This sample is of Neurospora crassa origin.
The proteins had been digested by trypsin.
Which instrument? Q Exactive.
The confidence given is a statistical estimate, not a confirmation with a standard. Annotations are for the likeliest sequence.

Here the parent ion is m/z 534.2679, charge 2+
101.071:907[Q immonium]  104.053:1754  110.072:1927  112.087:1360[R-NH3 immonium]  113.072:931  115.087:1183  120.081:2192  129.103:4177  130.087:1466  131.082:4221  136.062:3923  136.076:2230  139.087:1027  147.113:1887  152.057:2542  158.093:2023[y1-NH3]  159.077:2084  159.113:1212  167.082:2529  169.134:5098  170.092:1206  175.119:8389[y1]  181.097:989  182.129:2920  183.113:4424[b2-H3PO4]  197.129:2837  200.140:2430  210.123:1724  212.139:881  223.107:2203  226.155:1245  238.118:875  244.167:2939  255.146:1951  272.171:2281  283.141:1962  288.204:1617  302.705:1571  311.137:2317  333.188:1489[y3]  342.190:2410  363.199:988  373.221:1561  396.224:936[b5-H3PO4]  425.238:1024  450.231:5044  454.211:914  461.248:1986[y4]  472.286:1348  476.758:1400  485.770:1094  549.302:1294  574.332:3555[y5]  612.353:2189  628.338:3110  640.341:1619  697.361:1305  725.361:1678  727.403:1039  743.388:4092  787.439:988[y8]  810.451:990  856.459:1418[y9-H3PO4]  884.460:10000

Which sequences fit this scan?
LS(ph)GGVLQSAR, almost certain

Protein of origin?
pH-response transcription factor pacc-1 (pacc-1, Q7RVQ8), residues 492 to 501.

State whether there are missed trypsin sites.
No missed sites.